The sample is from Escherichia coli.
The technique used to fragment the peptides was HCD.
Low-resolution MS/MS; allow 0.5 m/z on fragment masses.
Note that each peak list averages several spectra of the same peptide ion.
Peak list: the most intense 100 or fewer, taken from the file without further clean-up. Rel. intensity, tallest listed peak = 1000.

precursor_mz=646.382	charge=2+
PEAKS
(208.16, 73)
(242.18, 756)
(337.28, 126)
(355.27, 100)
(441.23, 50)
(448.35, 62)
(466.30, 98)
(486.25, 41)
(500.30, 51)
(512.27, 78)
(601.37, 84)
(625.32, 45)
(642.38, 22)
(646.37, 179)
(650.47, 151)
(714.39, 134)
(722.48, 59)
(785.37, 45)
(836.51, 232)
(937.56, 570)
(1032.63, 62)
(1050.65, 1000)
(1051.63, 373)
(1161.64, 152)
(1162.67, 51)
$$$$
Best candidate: IQLTDAIAEL(+6.02)AK (99%)
PTMs: a heavy SILAC label on L10 | Formula: C51[13C]6H100N14O19 | Theoretical neutral mass: 1290.7490 Da | Bond coverage: 5 of 11
Fragment annotation:
466.30	y4
650.47	y6
836.51	y8
937.56	y9
1050.65	y10
242.18	b2
355.27	b3
642.38	b6
448.35	y4-H2O
1032.63	y10-H2O
1161.64	y11-NH3
625.32	b6-NH3
337.28	y3 or b3-H2O
1051.63	y10+i
1162.67	y11-NH3+i